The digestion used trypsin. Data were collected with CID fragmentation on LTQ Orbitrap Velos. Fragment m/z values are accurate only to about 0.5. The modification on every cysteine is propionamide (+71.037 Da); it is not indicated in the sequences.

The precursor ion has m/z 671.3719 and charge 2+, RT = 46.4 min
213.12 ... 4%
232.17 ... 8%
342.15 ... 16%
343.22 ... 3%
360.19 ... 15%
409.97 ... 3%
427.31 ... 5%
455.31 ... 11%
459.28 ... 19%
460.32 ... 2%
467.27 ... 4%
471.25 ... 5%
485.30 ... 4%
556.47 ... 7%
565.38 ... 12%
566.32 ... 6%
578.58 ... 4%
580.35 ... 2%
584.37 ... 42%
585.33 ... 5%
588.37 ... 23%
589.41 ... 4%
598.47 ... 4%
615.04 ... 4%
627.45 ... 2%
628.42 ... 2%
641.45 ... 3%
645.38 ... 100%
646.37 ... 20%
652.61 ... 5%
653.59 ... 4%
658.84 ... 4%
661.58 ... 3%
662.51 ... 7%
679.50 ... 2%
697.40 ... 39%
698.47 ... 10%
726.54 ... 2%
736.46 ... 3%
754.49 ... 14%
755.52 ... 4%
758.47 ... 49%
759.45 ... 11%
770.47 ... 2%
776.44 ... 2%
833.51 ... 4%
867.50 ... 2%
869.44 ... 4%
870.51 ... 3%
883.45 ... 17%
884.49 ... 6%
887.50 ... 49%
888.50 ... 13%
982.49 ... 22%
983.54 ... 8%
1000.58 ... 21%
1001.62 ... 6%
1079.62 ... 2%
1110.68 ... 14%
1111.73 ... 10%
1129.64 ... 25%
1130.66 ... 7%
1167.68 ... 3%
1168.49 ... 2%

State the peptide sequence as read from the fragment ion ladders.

The neutral mass calculated from the precursor m/z 671.3719 and charge 2+ is 1340.729 Da.

y ions in order from the C-terminus, measured from water plus a proton (19.018):
y2 232.17: +213.15 = a gap, perhaps G + R, or N + V
y3 360.19: +128.02 = K/Q
y4 459.28: +99.09 = V
y5 588.37: +129.09 = E
y6 645.38: +57.01 = G
y7 758.47: +113.09 = L/I
y8 887.50: +129.03 = E
y9 1000.58: +113.08 = L/I
y10 1129.64: +129.06 = E
Last y ion to MH+: 212.10 = a gap, perhaps D + P, or L/I + V

Reading from the N-terminal end, the b series starts at a proton (1.007):
b2 213.12: +212.11 = a gap, perhaps D + P, or L/I + V
b3 342.15: +129.03 = E
b4 455.31: +113.16 = L/I
b5 584.37: +129.06 = E
b6 697.40: +113.03 = L/I
b7 754.49: +57.09 = G
b8 883.45: +128.96 = E
b9 982.49: +99.04 = V
b10 1110.68: +128.19 = K/Q
b11 1167.68: +57.00 = G
How far from the last b ion to MH+ minus water? 156.05 = R

Result: (212.11 Da)ELELGEV(K/Q)GR, incomplete where a mass is shown. Mass does not tell L from I, so L stands for either.

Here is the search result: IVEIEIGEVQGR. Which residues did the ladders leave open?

IV accounts for the 212.11 gap (calc. 212.152).
Calculated mass 1340.730 Da; observed 1340.729 Da.

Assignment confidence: 0.99
Explained peaks: 213.12 [b2], 232.17 [y2], 342.15 [b3], 360.19 [y3], 427.31 [a4], 455.31 [b4], 459.28 [y4], 460.32 [y4 iso1], 565.38 [y10²⁺], 584.37 [b5], 585.33 [b5 iso1], 588.37 [y5], 589.41 [y5 iso1], 615.04 [y11²⁺], 627.45 [y6-H2O], 628.42 [y6-NH3], 645.38 [y6], 646.37 [y6 iso1], 662.51 [precursor-H2O²⁺], 679.50 [b6-H2O], 697.40 [b6], 698.47 [b6 iso1], 736.46 [b7-H2O], 754.49 [b7], 755.52 [b7 iso1], 758.47 [y7], 759.45 [y7 iso1], 869.44 [y8-H2O], 883.45 [b8], 884.49 [b8 iso1], 887.50 [y8], 888.50 [y8 iso1], 982.49 [b9], 1000.58 [y9], 1001.62 [y9 iso1], 1110.68 [b10], 1111.73 [b10 iso1], 1129.64 [y10], 1130.66 [y10 iso1], 1167.68 [b11], 1168.49 [b11 iso1]